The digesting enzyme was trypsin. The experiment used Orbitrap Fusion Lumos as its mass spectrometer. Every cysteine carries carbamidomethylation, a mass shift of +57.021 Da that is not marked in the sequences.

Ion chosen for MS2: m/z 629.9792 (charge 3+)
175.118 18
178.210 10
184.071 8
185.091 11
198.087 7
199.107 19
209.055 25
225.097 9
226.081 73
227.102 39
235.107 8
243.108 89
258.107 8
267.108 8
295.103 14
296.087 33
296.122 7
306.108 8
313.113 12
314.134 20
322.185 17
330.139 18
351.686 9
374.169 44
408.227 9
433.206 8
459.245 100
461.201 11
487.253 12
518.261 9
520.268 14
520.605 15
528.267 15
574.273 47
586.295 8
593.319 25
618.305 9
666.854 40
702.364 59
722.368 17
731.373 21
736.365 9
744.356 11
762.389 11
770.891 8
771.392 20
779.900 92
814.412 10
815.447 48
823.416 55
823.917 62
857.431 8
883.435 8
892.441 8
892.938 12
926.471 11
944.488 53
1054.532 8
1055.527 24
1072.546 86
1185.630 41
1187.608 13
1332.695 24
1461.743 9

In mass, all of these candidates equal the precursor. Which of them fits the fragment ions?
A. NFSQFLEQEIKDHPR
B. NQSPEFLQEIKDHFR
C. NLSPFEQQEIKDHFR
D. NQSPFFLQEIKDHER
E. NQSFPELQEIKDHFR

Answer B: NQSPEFLQEIKDHFR. b and y ion matches: 2 for A, 20 for B, 11 for C, 13 for D and 17 for E.

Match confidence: 99%
Peak assignments: 175.118 is y1, 185.091 is int SP, 199.107 is int PE-28, 225.097 is b2-18, 226.081 is b2-17, 227.102 is int PE, 243.108 is b2, 258.107 is int QE, 296.122 is int SPE-18, 313.113 is b3-17, 314.134 is int SPE, 322.185 is y2, 330.139 is b3, 351.686 is y5^2, 374.169 is int PEF, 408.227 is y6^2, 459.245 is y3, 461.201 is int SPEF, 487.253 is int PEFL, 518.261 is int EFLQ, 520.268 is y12^3, 520.605 is y12^3 iso1, 528.267 is y8-17^2, 574.273 is y4, 593.319 is y9^2, 666.854 is y10^2, 702.364 is y5, 722.368 is y11-18^2, 731.373 is y11^2, 744.356 is int PEFLQE, 770.891 is y12-18^2, 771.392 is y12-17^2, 779.900 is y12^2, 814.412 is y13-18^2, 815.447 is y6, 823.416 is y13^2, 823.917 is y13^2 iso1, 926.471 is y7-18, 944.488 is y7, 1054.532 is y8-18, 1055.527 is y8-17, 1072.546 is y8, 1185.630 is y9, 1332.695 is y10, 1461.743 is y11